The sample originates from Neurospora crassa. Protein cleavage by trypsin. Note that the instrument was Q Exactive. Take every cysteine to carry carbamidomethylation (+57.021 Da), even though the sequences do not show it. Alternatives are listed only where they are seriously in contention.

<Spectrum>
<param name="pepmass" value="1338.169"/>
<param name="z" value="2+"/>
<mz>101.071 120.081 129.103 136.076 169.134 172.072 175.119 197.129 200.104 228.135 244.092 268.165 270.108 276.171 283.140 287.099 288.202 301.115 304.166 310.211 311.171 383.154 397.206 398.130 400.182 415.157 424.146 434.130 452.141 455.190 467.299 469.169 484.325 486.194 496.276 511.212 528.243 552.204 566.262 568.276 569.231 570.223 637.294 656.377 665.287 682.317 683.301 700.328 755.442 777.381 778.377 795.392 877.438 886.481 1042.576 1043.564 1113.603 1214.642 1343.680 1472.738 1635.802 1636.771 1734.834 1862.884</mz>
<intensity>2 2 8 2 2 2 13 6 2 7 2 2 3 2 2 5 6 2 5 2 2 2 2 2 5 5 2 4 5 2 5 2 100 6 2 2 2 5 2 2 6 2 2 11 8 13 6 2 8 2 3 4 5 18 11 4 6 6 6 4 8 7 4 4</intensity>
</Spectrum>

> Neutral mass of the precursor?
The calculation (m/z − 1.00728) × 2 returns 2674.323 Da.

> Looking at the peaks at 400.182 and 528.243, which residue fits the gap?
It works out to 128.061, which fits glutamine (Q) (residue mass 128.059).

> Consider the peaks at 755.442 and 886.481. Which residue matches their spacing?
Here the gap is 131.039, a match for methionine (M) with its residue mass of 131.040.

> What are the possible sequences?
INGDQATIQVYEETAGVMVGDPVLR 0.99

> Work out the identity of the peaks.
175.12 (y1 +R), 288.20 (y2 +L), 484.33 (y4 +PV), 656.38 (y6 +GD), 755.44 (y7 +V), 886.48 (y8 +M), 1042.58 (y10 +GV), 1113.60 (y11 +A), 1214.64 (y12 +T), 1343.68 (y13 +E), 1472.74 (y14 +E), 1635.80 (y15 +Y), 228.14 (b2 +IN), 400.18 (b4 +GD), 528.24 (b5 +Q), 700.33 (b7 +AT), 467.30 (y4-NH3), 383.15 (b4-NH3), 511.21 (b5-NH3), 682.32 (b7-H2O), 683.30 (b7-NH3), 795.39 (b8-H2O), 169.13 (PV-CO internal), 172.07 (NG internal), 197.13 (PV internal), 200.10 (QA internal), 244.09 (DQ internal), 270.11 (GDP internal), 287.10 (NGD internal), 301.12 (GDQ internal), 310.21 (PVL internal), 415.16 (NGDQ internal), 101.07 (immonium Q), 136.08 (immonium Y)

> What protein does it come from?
V-type proton ATPase catalytic subunit A (vma-1, P11592), residues 54 to 78.